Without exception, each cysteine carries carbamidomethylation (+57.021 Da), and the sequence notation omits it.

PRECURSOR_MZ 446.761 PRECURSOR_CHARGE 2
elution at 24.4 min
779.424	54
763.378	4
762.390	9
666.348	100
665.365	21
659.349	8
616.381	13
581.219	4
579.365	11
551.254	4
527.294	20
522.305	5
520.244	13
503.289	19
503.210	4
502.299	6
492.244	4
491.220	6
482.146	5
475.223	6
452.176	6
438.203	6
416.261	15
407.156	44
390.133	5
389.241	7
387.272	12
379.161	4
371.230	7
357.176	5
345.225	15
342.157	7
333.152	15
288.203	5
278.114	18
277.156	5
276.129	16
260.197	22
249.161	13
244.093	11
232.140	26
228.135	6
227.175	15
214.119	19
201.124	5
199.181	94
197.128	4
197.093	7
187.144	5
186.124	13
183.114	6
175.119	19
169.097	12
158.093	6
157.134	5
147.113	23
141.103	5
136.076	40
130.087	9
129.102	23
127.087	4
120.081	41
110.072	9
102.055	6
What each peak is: imm. E (102.055), y1-18 (129.102), y1-17 (130.087), imm. Y (136.076), y1 (147.113), a2 (199.181), b2 (227.175), int. NE (244.093), int. LY-28 (249.161), y2 (260.197), int. LY (277.156), int. YN (278.114), int. NEI (357.176), y3-18 (371.230), y3 (389.241), int. YNE (407.156), y4 (503.289), int. LYNE (520.244), y5 (666.348), y6 (779.424)
Best hit: LLYNEIK, 90%; else ILYNELK, 5%
Mass alone cannot separate the I and L versions.
Modified residues: none
Monoisotopic mass: 891.5066 Da
Matched intensity: 55%
Precursor neutral mass: 891.507 Da
Stretches of unproven order: none

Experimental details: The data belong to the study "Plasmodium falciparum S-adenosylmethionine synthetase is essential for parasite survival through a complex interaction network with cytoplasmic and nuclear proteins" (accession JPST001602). Sample conditions: organism: Plasmodium falciparum; strain: NF54; extract: streptavidin pull-down of biotinylated proteins; method: nanoLC-MS/MS Orbitrap Exploris 480 DDA positive mode. enzyme=trypsin. The data were collected using HCD fragmentation.